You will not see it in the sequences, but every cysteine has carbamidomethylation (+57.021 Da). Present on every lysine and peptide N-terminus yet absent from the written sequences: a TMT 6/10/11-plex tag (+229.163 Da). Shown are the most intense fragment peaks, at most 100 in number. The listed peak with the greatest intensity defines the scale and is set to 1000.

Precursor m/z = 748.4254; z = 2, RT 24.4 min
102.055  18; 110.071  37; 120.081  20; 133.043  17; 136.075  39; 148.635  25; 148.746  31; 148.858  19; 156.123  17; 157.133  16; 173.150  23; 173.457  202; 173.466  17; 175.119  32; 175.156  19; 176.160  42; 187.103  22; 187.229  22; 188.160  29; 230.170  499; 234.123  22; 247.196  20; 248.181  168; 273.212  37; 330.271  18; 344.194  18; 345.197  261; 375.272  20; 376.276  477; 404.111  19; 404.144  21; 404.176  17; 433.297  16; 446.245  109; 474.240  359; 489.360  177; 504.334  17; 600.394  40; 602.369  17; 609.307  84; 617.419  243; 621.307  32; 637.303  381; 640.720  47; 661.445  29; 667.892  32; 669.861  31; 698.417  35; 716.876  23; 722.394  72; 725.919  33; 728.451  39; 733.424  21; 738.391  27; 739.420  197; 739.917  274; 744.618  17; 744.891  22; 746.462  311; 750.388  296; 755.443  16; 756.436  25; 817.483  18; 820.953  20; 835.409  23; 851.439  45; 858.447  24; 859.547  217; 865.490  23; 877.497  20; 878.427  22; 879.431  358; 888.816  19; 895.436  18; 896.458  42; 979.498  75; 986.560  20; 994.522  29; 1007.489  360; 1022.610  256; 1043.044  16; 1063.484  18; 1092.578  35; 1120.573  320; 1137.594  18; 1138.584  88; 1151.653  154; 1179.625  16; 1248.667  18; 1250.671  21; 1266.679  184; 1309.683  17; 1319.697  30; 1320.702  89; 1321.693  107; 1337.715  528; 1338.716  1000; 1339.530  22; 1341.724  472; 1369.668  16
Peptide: DEYIEQLK
P(correct): 99%
Monoisotopic mass: 1494.8336 Da | Precursor mass error: +1.8 ppm | Matched intensity: 57% | Organism: Homo sapiens | Neutral mass: 1494.836 Da
Peak labels:
102.055	imm(E)
136.075	imm(Y)
230.170	tag ion
345.197	b1
376.276	y1
446.245	a2
474.240	b2
489.360	y2
600.394	y3-NH3
609.307	a3
617.419	y3
637.303	b3
722.394	a4
728.451	y4-H2O
739.420	p-H2O^2
739.917	p-NH3^2
746.462	y4
750.388	b4
851.439	a5
859.547	y5
879.431	b5
979.498	a6
1007.489	b6
1022.610	y6
1092.578	a7
1120.573	b7
1151.653	y7

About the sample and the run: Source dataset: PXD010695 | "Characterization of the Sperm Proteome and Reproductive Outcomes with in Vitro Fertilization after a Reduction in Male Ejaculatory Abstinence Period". Organism of origin: Homo sapiens. The sample: material: sperm from semen; clinical group: normal. The digesting enzyme was trypsin. Data were collected with HCD fragmentation on Orbitrap Fusion.